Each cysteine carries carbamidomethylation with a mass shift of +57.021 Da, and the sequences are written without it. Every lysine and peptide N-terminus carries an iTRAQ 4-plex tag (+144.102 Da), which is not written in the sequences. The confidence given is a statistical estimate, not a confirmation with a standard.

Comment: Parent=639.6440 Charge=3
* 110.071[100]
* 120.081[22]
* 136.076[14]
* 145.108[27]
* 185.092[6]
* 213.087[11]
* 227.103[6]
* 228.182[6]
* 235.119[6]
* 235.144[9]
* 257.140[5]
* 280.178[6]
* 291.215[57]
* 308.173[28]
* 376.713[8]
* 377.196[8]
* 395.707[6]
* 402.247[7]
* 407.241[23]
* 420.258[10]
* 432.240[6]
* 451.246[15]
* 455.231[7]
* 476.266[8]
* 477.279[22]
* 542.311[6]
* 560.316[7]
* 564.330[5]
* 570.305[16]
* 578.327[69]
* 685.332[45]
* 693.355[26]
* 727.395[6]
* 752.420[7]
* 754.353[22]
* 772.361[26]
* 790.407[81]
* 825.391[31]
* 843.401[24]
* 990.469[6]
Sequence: YVYDSAFHPDTGEK
Estimated confidence: near certain, 99%
Lower-ranked matches: none found
Modified residues: only the fixed ones; Chemical formula: C82[13C]6H125N19[15N]2O27; Precursor mass error: -4.9 ppm; Backbone bonds with an ion: 13 of 13; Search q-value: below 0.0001; Species: Mus musculus; Order not shown by the fragments: none
Labelled peaks: imm(H) = 110.071 | y6 = 790.407 | y4 = 578.327 | y1 = 291.215 | b4 = 685.332 | b6-18 = 825.391 | b1 = 308.173 | intact tag = 145.108 | y5 = 693.355 | b5 = 772.361 | b6 = 843.401 | b2 = 407.241 | b5-18 = 754.353 | y3 = 477.279 | imm(F) = 120.081 | b3 = 570.305 | imm(Y) = 136.076 | int(PD) = 213.087 | y2 = 420.258 | y7-18^2 = 455.231 | y4-18 = 560.316 | y2-18 = 402.247 | int(PD-28) = 185.092 | a3 = 542.311 | y6^2 = 395.707 | int(HP) = 235.119 | b7 = 990.469 | a1 = 280.178

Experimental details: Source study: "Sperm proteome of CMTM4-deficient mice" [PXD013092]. The biological source of the sample is Mus musculus. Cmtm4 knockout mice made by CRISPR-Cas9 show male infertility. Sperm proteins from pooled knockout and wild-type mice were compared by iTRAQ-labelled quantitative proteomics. Conditions of this sample: material: sperm; itraq mix: Cmtm4 knockout and wild type. Proteolysis: trypsin. Mass spectrometer used: Q Exactive.